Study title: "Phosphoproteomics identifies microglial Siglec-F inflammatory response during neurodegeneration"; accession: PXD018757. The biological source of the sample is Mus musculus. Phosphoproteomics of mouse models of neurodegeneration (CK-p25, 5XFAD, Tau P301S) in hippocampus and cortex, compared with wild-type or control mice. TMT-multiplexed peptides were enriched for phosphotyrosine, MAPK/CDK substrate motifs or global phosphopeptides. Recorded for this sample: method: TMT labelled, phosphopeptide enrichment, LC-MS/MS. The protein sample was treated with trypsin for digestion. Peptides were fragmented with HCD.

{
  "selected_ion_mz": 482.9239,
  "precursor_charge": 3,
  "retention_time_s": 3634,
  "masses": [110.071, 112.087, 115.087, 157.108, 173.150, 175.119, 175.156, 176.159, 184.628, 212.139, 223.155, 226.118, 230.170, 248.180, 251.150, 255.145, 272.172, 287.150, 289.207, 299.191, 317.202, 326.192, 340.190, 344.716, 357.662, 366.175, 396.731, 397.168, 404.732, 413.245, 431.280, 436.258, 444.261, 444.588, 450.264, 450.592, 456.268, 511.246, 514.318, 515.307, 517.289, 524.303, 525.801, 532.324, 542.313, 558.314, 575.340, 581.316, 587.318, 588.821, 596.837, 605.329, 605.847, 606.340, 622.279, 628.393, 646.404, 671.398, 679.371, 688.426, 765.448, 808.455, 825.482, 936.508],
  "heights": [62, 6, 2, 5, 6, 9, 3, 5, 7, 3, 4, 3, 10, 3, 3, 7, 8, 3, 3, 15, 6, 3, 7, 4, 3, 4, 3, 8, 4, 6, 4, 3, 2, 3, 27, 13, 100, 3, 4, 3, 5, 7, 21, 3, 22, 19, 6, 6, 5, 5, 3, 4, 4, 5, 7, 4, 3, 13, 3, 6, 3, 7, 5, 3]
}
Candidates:
- (tmt)-S(ph)PQHLFRPR - very high
Modified residues: a TMT 6/10/11-plex tag on the N-terminus and phosphorylation on S1; Chemical formula: C59[13C]4H101N19[15N]O17P; Precursor mass error: +0.2 ppm; Backbone bonds with an ion: 6 of 8; Protein: Adenylate cyclase type 2 (Adcy2, Q80TL1); Protein positions: 471-479; Order not fixed by the main ion series: P2-Q3, F6-R7
Matched peaks: y1 (175.12), y2 (272.17), y4 (575.34), y5 (688.43), y5++ (344.72), y6 (825.48), y6++ (413.25), y8++ (525.80), b1 (397.17), b3 (622.28), y1-H2O (157.11), y2-NH3 (255.15), y4-NH3 (558.31), y5-NH3 (671.40), y6-NH3 (808.46), y6-NH3++ (404.73), y7-NH3 (936.51), y8-NH3++ (517.29), b3-H3PO4 (524.30), precursor-H3PO4+++ (450.26), internal HL-CO (223.16), internal PQ (226.12), internal HL (251.15), immonium H (110.07), immonium R-NH3 (112.09), tag ion (230.17)